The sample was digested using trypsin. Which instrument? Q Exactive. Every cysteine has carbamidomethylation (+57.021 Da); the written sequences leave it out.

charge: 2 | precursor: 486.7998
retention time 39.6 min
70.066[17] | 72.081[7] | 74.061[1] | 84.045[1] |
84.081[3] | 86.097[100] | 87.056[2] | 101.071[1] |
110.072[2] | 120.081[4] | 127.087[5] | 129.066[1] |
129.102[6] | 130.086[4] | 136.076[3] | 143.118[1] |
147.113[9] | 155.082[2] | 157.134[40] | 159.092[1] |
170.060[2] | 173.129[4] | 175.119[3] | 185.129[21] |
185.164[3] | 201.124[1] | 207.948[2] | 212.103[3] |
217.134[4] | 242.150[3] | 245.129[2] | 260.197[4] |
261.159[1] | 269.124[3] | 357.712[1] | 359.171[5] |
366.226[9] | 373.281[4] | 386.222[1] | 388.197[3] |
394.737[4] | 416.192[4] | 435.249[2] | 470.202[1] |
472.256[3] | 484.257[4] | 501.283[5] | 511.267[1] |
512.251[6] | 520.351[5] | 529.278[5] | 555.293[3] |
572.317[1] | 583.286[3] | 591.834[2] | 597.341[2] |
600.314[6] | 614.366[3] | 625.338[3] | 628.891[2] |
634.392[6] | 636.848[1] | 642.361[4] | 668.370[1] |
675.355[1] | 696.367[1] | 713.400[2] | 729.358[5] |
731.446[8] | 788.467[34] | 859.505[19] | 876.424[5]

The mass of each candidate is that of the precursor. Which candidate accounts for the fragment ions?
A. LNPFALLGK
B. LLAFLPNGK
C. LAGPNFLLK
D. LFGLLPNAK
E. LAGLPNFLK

Option C, LAGPNFLLK.

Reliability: near certain, 99%
Annotation: 86.097 (immonium L/I) | 157.134 (a2) | 788.467 (y7) | 185.129 (b2) | 859.505 (y8) | 70.066 (immonium P) | 366.226 (y6 2+) | 147.113 (y1) | 731.446 (y6) | 600.314 (b6) | 634.392 (y5) | 129.102 (y1-H2O) | 520.351 (y4) | 127.087 (internal GP-CO) | 359.171 (internal PNF) | 260.197 (y2) | 373.281 (y3) | 394.737 (y7 2+) | 120.081 (immonium F) | 130.086 (y1-NH3) | 416.192 (internal GPNF) | 84.081 (immonium K-NH3) | 242.150 (b3) | 212.103 (internal PN) | 583.286 (b6-NH3) | 269.124 (internal GPN) | 472.256 (internal PNFL) | 87.056 (immonium N) | 155.082 (internal GP) | 713.400 (b7) | 129.066 (internal AG) | 696.367 (b7-NH3) | 386.222 (y7-NH3 2+) | 572.317 (a6) | 261.159 (internal FL) | 101.071 (internal AG-CO) | 357.712 (y6-NH3 2+)